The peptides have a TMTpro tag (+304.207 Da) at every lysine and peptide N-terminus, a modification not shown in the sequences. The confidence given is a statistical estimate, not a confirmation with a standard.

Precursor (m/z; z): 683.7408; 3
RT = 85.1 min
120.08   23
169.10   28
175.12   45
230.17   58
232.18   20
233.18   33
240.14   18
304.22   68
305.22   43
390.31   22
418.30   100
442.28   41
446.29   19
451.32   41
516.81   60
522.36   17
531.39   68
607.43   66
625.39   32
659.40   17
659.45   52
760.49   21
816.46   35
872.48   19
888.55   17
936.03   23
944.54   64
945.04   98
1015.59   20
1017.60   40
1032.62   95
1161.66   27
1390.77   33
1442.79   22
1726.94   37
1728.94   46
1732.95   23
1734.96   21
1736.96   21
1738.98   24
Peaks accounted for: 418.30 [b1], 1032.62 [y6], 304.22 [y2++], 531.39 [b2], 607.43 [y2], 516.81 [y6++], 659.45 [b3], 175.12 [y1], 305.22 [intact tag], 1017.60 [b6], 816.46 [y11++], 1390.77 [y9], 1161.66 [y7], 390.31 [a1], 1442.79 [b10], 760.49 [b4], 1015.59 [y6-NH3], 888.55 [b5]
Matches:
#1 LLQTQEPVNDKR (99%)
Modifications: only the fixed ones
Molecular formula: C77[13C]14H155N21[15N]4O27
Explained intensity: 54%
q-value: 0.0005
From protein: Coiled-coil domain-containing protein 181 (Ccdc181, Q80ZU5)
Residues: 137-148
Protein's organism: Mus musculus
Neutral mass: 2048.201 Da

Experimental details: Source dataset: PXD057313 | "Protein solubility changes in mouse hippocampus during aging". In terms of species, the sample is from Mus musculus. The sample: run type: fraction series; material: hippocampus; fraction: 6. Digestion was done with trypsin. Instrument: Orbitrap Exploris 480 (fragmentation by HCD).